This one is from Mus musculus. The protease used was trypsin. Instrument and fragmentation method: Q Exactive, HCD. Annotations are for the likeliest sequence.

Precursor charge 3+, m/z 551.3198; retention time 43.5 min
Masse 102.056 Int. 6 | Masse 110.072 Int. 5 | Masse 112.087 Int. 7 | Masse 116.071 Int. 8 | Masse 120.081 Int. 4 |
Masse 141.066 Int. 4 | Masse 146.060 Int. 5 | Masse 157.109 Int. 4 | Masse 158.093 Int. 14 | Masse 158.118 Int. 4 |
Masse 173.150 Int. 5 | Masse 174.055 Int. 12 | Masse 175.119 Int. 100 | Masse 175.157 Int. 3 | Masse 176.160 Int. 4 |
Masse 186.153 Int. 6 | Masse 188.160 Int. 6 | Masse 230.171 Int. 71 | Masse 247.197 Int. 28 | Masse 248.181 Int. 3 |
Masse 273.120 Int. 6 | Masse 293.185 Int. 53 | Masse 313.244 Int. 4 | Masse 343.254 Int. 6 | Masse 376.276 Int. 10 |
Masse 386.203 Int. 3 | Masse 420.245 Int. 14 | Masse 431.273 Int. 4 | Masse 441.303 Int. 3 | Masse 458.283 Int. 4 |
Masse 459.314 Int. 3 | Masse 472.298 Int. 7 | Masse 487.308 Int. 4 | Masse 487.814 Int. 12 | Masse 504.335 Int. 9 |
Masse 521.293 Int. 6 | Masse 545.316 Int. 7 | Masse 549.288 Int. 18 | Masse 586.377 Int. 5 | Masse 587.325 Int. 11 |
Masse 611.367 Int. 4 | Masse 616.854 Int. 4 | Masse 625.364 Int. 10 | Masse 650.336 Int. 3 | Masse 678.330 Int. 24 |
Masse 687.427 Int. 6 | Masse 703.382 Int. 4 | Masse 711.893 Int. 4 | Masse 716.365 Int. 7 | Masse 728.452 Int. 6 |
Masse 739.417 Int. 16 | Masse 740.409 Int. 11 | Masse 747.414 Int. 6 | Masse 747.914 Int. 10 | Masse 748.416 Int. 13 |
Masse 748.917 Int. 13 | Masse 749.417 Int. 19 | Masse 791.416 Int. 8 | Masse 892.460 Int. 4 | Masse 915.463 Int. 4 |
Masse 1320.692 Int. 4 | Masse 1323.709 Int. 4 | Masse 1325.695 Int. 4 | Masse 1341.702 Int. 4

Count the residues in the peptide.
The peptide has 9 residues.

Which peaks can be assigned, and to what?
102.056 (Imm-E); 112.087 (Imm-R-NH3); 157.109 (y1-H2O); 158.093 (y1-NH3); 175.119 (y1); 230.171 (cleaved tag); 273.120 (y2-NH3); 386.203 (y3-NH3); 420.245 (b1); 431.273 (y5++); 487.814 (y6++); 521.293 (a2); 545.316 (parent-H2O+++); 549.288 (b2); 586.377 (internal K[TMT6plex]LD); 616.854 (y8++); 625.364 (b6++); 650.336 (a3); 678.330 (b3); 687.427 (internal TK[TMT6plex]LD); 739.417 (b8++); 791.416 (b4); 892.460 (b5)

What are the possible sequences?
[TMT6plex]-W[Trp->Kynurenin]EELTK[TMT6plex]LDR [fairly high, 90%]

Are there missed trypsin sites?
Uncut after K6; total 1.

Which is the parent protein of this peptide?
Synemin (Synm, Q70IV5), residues 540 to 548.

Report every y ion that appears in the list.
y1, y5, y6 and y8.